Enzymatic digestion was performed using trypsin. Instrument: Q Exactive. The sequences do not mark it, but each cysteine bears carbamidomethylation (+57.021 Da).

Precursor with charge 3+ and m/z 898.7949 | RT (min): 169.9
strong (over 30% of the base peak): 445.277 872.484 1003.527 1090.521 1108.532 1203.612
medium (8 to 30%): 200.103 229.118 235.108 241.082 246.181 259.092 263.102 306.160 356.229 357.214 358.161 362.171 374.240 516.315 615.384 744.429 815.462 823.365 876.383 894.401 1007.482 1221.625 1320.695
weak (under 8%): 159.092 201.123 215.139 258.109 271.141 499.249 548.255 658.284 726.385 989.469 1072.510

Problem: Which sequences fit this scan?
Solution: GPGTSFEFALTIVEELMGAEVAAQVK, probability 0.99

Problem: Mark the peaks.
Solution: 200.103 (internal AQ) | 201.123 (internal VE-CO) | 215.139 (internal LT) | 229.118 (internal VE) | 235.108 (internal SF) | 241.082 (internal EE-H2O) | 246.181 (y2) | 258.109 (internal GAE) | 259.092 (internal EE) | 271.141 (internal AAQ) | 356.229 (y3-H2O) | 357.214 (y3-NH3) | 358.161 (internal VEE) | 374.240 (y3) | 445.277 (y4) | 516.315 (y5) | 615.384 (y6) | 658.284 (b7-H2O) | 744.429 (y7) | 815.462 (y8) | 823.365 (b8) | 872.484 (y9) | 876.383 (b9-H2O) | 894.401 (b9) | 989.469 (b10-H2O) | 1003.527 (y10) | 1007.482 (b10) | 1090.521 (b11-H2O) | 1108.532 (b11) | 1203.612 (b12-H2O) | 1221.625 (b12) | 1320.695 (b13)